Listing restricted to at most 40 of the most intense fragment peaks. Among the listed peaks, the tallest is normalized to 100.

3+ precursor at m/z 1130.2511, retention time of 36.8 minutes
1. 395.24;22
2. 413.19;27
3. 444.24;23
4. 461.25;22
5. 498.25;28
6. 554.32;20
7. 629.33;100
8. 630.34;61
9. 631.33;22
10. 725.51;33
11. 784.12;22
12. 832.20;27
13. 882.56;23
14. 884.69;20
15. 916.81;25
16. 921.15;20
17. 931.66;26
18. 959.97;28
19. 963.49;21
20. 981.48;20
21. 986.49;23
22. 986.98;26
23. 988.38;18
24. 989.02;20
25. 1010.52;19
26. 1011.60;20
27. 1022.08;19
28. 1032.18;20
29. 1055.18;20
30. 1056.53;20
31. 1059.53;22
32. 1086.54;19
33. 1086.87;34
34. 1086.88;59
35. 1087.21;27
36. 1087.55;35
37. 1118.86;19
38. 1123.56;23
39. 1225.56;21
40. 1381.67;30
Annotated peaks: 461.25 (y4) | 629.33 (y6 +PA) | 988.38 (y19++) | 1032.18 (y20++ +S) | 1225.56 (y25++) | 931.66 (y28+++ +RSV) | 986.98 (b20++) | 921.15 (b28+++) | 1086.88 (b33+++) | 725.51 (a7)
Top hit: LTIPTARSVGASDGSSWEGVGVTPHVVVPAEEAL (prob. 60%)
Precursor neutral mass: 3387.731 Da

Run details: Sampled organism(s): Homo sapiens. Conditions of this sample: material: neural retina; clinical group: healthy (no visual impairment). The protease here was chymotrypsin. The measurements were made on timsTOF Pro 2. Fragment m/z values are accurate only to about 0.5.